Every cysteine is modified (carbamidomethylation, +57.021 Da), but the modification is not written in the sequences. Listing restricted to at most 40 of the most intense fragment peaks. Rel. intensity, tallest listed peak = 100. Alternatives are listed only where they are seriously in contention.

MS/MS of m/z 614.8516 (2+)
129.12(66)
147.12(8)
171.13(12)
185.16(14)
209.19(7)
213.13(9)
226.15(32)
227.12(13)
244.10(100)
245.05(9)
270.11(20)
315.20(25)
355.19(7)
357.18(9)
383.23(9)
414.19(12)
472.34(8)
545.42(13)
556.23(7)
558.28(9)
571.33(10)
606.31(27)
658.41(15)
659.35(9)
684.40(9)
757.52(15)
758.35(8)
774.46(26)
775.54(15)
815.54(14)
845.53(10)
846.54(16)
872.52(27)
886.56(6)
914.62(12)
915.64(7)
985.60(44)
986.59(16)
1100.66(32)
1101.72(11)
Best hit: KDLDVLMVAPK
Confidence: 99%
Formula: C55H97N13O16S; Calculated monoisotopic mass: 1227.6897 Da; Matched intensity: 70%; Bonds covered: 9 of 10; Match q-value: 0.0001; Protein match: Ketol-acid reductoisomerase (NADP(+)) (ilvC, A9VZF3); Protein's organism: Methylorubrum extorquens
Peaks accounted for: y1-H2O 129.12, y1 147.12, b2-H2O or y2-H2O 226.15, y2 or b2 244.10, y3 315.20, b3 357.18, y4 414.19, b4 472.34, y5 545.42, b5 571.33, y6 658.41, b6 684.40, y7 757.52, y7 iso1 758.35, b7 815.54, y8 872.52, a8 886.56, b8 914.62, b8 iso1 915.64, y9 985.60, y9 iso1 986.59, y10 1100.66, y10 iso1 1101.72

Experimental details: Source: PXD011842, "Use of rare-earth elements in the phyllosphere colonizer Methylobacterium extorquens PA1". Sample origin: Methylorubrum extorquens PA1. The sample: strain: PA1; material: bacterial cells. The peptides result from digestion with trypsin. MS instrument: Orbitrap Fusion | fragmentation: HCD. Fragments were measured at unit resolution, so match them within 0.5 m/z.